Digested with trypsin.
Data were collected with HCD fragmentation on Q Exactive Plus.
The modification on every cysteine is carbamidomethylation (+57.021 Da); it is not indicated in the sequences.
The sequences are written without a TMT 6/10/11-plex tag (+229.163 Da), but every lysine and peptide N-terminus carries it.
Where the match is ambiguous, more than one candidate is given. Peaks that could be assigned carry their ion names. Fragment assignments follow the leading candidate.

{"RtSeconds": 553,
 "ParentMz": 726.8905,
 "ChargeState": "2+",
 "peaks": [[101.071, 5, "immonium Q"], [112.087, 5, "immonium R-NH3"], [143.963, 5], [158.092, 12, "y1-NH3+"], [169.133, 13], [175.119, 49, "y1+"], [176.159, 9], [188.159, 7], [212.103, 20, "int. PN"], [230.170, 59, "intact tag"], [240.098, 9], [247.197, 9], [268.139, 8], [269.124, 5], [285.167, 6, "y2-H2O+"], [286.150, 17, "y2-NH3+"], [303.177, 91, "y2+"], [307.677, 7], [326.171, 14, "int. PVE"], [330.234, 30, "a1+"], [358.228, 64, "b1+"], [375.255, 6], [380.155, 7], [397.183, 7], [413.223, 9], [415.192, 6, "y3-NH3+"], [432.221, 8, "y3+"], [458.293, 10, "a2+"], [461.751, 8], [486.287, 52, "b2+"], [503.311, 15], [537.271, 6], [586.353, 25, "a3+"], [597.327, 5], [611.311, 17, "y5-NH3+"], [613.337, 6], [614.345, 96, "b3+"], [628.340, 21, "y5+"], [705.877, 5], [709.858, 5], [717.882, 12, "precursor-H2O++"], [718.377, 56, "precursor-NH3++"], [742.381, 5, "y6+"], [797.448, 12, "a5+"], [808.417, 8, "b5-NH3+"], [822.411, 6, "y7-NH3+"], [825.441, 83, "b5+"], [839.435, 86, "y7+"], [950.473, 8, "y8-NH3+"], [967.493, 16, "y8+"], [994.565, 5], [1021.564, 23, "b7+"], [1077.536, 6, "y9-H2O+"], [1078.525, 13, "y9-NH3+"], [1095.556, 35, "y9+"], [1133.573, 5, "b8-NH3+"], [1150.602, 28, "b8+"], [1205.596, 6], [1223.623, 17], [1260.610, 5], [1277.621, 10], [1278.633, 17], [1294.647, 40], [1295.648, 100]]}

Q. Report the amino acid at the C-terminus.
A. Arginine, written R.

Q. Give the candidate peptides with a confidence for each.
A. {"QQQPNPVEQR": "near certain"}

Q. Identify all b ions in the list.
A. b1, b2, b3, b5, b7 and b8.